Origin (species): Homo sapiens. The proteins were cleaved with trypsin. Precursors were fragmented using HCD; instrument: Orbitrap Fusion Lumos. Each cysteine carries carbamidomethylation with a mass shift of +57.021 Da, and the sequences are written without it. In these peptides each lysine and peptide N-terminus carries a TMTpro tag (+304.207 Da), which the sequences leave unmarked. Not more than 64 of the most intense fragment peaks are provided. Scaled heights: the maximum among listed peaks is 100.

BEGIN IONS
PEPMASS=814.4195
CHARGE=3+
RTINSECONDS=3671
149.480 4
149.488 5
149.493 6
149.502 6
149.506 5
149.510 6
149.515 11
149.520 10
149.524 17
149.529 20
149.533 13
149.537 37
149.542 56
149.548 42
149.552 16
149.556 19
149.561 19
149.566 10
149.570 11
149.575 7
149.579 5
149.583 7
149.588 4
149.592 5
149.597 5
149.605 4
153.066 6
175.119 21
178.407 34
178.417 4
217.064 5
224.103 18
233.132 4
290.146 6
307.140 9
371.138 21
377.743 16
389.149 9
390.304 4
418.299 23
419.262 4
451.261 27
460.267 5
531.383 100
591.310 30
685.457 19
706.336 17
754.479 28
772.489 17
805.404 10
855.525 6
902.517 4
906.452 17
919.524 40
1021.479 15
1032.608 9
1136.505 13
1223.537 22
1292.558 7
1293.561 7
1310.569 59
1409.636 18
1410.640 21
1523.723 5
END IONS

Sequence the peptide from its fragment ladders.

A precursor at m/z 814.4195 with charge 3+ means a neutral mass of 2440.237 Da.

y series, read from the C-terminus, starting from water plus a proton (19.018):
y1 175.119: +156.101 = R
y2 290.146: +115.027 = D
y ion 591.310: +301.164 = a stretch that the mass alone does not identify
y ion 706.336: +115.026 = D
y ion 805.404: +99.068 = V
y ion 906.452: +101.048 = T
y ion 1021.479: +115.027 = D
y ion 1136.505: +115.026 = D
y ion 1223.537: +87.032 = S
y ion 1310.569: +87.032 = S
y ion 1409.636: +99.067 = V
End of the y ladder to MH+: 1031.61 = a stretch that the mass alone does not identify

b ladder, starting at 1.007 for a proton, read from the N-terminus:
b1 418.299: +417.292 = L/I with the terminal +304.21
b2 531.383: +113.084 = L/I
b4 685.457: +154.074 = possibly G + P (order not shown)
b5 772.489: +87.032 = S
b6 919.524: +147.035 = M(+15.99)
b7 1032.608: +113.084 = L/I

Sequence with mass gaps: LL[gap 154.074]SM(ox)LVSSDDTVD[gap 301.164]DR. L stands for leucine or isoleucine, which have the same mass.

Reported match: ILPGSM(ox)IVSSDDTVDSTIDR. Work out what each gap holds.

154.074 = PG (calculated 154.074)
301.164 = STI (calculated 301.164)
The peptide's calculated mass is 2440.233 Da.

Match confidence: confident
Identified fragments:
- y1, 175.12
- y2, 290.15
- PGSM(ox) internal, 389.15
- a1, 390.30
- b1, 418.30
- b2, 531.38
- y5, 591.31
- b4, 685.46
- y6, 706.34
- b5-H2O, 754.48
- b5, 772.49
- y7, 805.40
- b6-CH4SO, 855.53
- y8, 906.45
- b6, 919.52
- y9, 1021.48
- b7, 1032.61
- y10, 1136.51
- y11, 1223.54
- y12-H2O, 1292.56
- y12-H2O isotope, 1293.56
- y12, 1310.57
- y13, 1409.64
- y13 isotope, 1410.64